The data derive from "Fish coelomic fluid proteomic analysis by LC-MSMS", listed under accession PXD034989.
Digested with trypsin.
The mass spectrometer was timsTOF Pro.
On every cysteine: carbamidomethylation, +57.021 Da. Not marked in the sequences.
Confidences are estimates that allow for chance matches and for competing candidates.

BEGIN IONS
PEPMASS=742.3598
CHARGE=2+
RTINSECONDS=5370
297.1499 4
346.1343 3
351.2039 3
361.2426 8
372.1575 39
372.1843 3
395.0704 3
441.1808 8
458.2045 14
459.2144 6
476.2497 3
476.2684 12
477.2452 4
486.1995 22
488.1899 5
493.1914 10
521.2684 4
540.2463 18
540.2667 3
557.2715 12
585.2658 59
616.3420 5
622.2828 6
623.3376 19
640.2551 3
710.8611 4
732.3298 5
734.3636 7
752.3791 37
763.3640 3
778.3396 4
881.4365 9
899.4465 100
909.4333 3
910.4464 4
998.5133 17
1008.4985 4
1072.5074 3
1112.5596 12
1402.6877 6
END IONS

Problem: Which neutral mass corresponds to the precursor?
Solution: The expression (m/z − 1.00728) × 2 evaluates to 1482.705 Da.

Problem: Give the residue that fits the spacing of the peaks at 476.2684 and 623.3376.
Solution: Between the peaks lies a gap of 147.0692, matching phenylalanine (F), for which the residue mass is 147.0684.

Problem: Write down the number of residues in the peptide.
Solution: 12 amino acid residues.

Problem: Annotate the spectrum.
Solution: 361.2426 is y3, 476.2684 is y4, 623.3376 is y5, 752.3791 is y6, 899.4465 is y7, 998.5133 is y8, 1112.5596 is y9, 372.1575 is b3, 486.1995 is b4, 585.2658 is b5, 732.3298 is b6, 734.3636 is y6-18, 881.4365 is y7-18, 521.2684 is b5-64, 458.2045 is a4, 557.2715 is a5, 493.1914 is internal-EFDT

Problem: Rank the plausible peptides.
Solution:
1) [-17.0265]-QIM[+15.9949]NVFEFDTIK: almost certain

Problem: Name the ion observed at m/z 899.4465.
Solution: The peak at m/z 899.4465 is y7: the last 7 residues (FEFDTIK), charge 1+.